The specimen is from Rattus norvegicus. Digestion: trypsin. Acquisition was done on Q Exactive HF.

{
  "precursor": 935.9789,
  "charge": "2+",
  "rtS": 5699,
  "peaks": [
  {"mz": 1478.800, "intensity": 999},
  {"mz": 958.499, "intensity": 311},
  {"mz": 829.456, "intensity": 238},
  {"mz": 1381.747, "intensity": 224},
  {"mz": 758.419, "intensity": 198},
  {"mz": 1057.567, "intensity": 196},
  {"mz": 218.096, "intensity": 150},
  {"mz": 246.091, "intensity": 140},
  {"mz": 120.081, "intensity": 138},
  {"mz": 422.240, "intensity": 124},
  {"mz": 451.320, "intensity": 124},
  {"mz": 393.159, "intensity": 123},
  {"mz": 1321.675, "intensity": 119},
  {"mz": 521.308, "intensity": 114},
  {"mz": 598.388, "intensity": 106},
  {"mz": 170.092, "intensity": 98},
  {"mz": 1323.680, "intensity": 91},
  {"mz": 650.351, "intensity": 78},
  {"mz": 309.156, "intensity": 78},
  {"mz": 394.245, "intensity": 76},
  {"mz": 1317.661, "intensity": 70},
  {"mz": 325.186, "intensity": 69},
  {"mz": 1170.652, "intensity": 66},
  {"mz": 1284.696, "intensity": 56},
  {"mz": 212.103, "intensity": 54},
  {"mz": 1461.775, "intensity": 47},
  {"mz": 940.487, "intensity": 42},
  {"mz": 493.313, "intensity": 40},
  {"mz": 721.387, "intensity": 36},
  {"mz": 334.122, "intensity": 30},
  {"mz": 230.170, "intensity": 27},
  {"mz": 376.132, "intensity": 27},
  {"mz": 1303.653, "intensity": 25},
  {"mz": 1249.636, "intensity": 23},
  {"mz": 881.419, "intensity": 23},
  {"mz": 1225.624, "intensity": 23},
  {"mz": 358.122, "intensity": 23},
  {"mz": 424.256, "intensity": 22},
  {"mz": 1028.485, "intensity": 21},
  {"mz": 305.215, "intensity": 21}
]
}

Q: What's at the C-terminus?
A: Lysine, written K.

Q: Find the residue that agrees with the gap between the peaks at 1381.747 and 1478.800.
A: Gap 97.053: proline (P), residue mass 97.053.

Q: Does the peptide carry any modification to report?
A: Yes; carbamidomethylation on C11 and a TMTpro tag on K13.

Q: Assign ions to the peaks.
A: y1 +K[+304.2071] = 451.320, y2 +F = 598.388, y3 +C[+57.0215] = 758.419, y4 +A = 829.456, y5 +E = 958.499, y6 +V = 1057.567, y7 +L = 1170.652, y8 +N = 1284.696, y9 +P = 1381.747, y10 +P = 1478.800, b2 +NM = 246.091, b3 +F = 393.159, y5-H2O = 940.487, y10-NH3 = 1461.775, b3-NH3 = 376.132, a2 = 218.096, int PN = 212.103, int PPN = 309.156, int PNL = 325.186, int PPNL = 422.240, int PNLV = 424.256, int PPNLV = 521.308, int PPNLVE = 650.351, Imm-F = 120.081, whole tag = 305.215

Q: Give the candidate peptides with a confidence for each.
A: NMFPPNLVEAC[+57.0215]FK[+304.2071]
Chance of being right: 0.99